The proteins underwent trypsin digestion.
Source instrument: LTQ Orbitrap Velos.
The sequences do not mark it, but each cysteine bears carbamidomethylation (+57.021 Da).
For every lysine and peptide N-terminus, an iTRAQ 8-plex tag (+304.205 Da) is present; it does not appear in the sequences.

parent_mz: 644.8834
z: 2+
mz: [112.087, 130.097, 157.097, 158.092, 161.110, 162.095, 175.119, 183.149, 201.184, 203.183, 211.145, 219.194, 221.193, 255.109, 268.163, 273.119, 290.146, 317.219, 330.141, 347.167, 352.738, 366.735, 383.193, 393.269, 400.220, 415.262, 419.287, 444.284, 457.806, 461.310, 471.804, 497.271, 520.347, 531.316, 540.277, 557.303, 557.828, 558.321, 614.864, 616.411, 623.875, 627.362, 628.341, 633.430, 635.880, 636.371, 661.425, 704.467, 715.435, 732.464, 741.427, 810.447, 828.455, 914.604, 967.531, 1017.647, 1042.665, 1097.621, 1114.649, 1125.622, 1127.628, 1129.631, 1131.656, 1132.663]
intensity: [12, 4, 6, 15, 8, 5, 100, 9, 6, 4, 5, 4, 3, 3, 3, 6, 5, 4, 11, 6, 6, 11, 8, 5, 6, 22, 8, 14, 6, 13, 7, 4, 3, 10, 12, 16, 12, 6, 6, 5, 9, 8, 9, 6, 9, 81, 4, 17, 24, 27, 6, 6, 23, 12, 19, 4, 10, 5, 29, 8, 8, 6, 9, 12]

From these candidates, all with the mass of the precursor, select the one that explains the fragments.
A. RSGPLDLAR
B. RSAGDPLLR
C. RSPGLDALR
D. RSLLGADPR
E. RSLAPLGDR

Choice E (RSLAPLGDR). Matched b and y ions per candidate: 6 for A, 6 for B, 6 for C, 8 for D and 15 for E.

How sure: very high, 99%
Annotation: immonium R-NH3 = 112.087 | y1-NH3+ = 158.092 | y1+ = 175.119 | int. PL-CO = 183.149 | int. PL = 211.145 | int. PLG = 268.163 | y2-NH3+ = 273.119 | y2+ = 290.146 | y3-NH3+ = 330.141 | y3+ = 347.167 | b4++ = 366.735 | int. PLGD = 383.193 | b5++ = 415.262 | b1+ = 461.310 | b6++ = 471.804 | a2+ = 520.347 | b2-NH3+ = 531.316 | y5-NH3+ = 540.277 | y5+ = 557.303 | b8++ = 557.828 | y6+ = 628.341 | a3+ = 633.430 | precursor-H2O++ = 635.880 | precursor-NH3++ = 636.371 | b3+ = 661.425 | a4+ = 704.467 | b4-NH3+ = 715.435 | b4+ = 732.464 | y7+ = 741.427 | y8-H2O+ = 810.447 | y8+ = 828.455 | b8-NH3+ = 1097.621 | b8+ = 1114.649